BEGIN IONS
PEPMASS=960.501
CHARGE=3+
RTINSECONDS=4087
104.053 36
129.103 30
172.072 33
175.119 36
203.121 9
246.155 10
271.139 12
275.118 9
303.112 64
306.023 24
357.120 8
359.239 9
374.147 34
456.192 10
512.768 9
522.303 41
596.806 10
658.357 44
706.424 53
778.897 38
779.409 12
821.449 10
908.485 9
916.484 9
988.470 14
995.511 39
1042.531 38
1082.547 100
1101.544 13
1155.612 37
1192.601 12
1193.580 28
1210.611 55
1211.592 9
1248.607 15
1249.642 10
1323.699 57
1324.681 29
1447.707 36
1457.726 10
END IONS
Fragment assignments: 175.119 = y1, 246.155 = y2, 359.239 = y3, 522.303 = y4, 706.424 = y6, 821.449 = y7, 908.485 = y8, 995.511 = y9, 1082.547 = y10, 1210.611 = y11, 1323.699 = y12, 1042.531 = b10, 1155.612 = b11, 1457.726 = b14, 778.897 = b15^2+, 1192.601 = y11-18, 1193.580 = y11-17, 596.806 = y11-18^2+, 512.768 = b10-18^2+, 172.072 = internal GN, 271.139 = internal GNV, 303.112 = internal MGN, 104.053 = imm(M)
Best match: KVSPETVDSVIMGNVLQSSSDAIYLAR, 0.99
PTMs: none
Intensity explained: 70%
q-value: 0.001
Protein: 3-ketoacyl-CoA thiolase, mitochondrial (ACAA2, P42765)
Precursor neutral mass: 2878.481 Da
Termini: one end was not made by the enzyme

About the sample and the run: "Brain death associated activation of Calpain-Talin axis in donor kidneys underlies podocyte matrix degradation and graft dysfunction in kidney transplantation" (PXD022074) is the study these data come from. Organism: Homo sapiens. Experimental condition: run type: fraction series; material: kidney cortex biopsy, pooled; fraction: gel slice 15. Enzyme used for proteolysis: trypsin. Instrument of acquisition: Q Exactive HF.